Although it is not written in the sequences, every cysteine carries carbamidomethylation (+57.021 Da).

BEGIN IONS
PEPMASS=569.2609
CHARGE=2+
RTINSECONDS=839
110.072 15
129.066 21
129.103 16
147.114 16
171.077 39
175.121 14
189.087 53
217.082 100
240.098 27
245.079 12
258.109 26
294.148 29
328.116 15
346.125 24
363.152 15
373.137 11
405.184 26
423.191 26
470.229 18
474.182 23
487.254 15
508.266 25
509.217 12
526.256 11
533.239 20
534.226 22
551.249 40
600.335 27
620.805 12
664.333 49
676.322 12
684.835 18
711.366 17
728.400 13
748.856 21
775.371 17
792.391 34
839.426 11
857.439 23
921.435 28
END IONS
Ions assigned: b2 (217.082), a2 (189.087), y5 (664.333), y4 (551.249), y6 (792.391), y2 (294.148), y7 (921.435), y5-CH4SO (600.335), EQ-H2O internal (240.098), y3-H2O (405.184), y3 (423.191), EQ internal (258.109), b3 (346.125), b4 (474.182), y7-CH4SO (857.439), y4-NH3 (534.226), y4-H2O (533.239), y6-NH3 (775.371), y1-H2O (129.103), y1 (147.114), b3-H2O (328.116), y4-CH4SO (487.254), DE internal (245.079), DEQ internal (373.137)
Proposed sequence: TDEQIQEM[Oxidation]K (almost certain)
Calculated monoisotopic mass: 1136.5020 Da; Mass error: +4.6 ppm; Matched intensity: 71%; Order not shown by the fragments: T1-D2

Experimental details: The sample was obtained from Homo sapiens. The proteins had been digested by trypsin. Setup: Q Exactive, HCD.